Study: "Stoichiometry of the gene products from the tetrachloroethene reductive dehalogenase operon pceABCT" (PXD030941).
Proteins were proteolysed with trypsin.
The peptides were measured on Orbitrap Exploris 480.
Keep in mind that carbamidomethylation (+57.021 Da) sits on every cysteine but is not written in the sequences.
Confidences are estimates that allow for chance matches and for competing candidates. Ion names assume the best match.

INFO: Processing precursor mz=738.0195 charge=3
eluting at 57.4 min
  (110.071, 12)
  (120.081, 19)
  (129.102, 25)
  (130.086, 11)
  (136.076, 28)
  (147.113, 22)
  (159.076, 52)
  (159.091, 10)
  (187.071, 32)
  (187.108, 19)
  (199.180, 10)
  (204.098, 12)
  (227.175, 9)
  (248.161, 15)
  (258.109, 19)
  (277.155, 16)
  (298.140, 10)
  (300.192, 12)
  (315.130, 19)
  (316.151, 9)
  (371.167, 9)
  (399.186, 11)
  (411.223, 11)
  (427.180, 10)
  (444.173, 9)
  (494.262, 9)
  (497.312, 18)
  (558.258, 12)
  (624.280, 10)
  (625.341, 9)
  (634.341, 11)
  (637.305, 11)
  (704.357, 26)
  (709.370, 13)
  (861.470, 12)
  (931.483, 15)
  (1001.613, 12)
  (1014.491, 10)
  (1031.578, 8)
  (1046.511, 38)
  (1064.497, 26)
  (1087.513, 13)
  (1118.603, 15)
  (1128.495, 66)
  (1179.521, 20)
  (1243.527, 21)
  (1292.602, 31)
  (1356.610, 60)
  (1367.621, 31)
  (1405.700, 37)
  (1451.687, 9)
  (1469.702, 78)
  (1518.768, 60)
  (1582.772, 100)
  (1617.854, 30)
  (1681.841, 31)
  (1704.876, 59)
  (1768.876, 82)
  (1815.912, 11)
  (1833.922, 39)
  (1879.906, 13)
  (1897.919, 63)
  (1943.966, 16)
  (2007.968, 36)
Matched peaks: 129.102 -> y1-H2O; 130.086 -> y1-NH3; 136.076 -> immonium Y; 147.113 -> y1; 159.076 -> a2; 187.071 -> b2; 187.108 -> internal SV; 199.180 -> internal II-CO; 227.175 -> internal II; 248.161 -> y2; 258.109 -> internal QE; 298.140 -> internal ESV-H2O; 300.192 -> internal SVI; 315.130 -> b3; 316.151 -> internal ESV; 411.223 -> y3; 444.173 -> b4; 494.262 -> y4-CH4SO; 558.258 -> y4; 704.357 -> b13-NH3²⁺; 1064.497 -> y9-CH4SO; 1128.495 -> y9; 1179.521 -> y10-CH4SO; 1243.527 -> y10; 1292.602 -> y11-CH4SO; 1356.610 -> y11; 1405.700 -> y12-CH4SO; 1451.687 -> y12-H2O; 1469.702 -> y12; 1582.772 -> y13; 1617.854 -> y14-CH4SO; 1681.841 -> y14; 1704.876 -> y15-CH4SO; 1768.876 -> y15; 1833.922 -> y16-CH4SO; 1879.906 -> y16-H2O; 1897.919 -> y16; 2007.968 -> y17-H2O
Best candidate: DAQESVIILDSRPDDM[Oxidation]YTK - 0.99
Modified residues: oxidation on M16
Elemental formula: C93H150N24O36S
Theoretical neutral mass: 2211.0365 Da
Error: +0.1 ppm
Matched intensity: 74%
Cleavages seen: 13 of 18
Termini: one end was not made by the enzyme
Order not fixed by the main ion series: D1-A2, S11-D15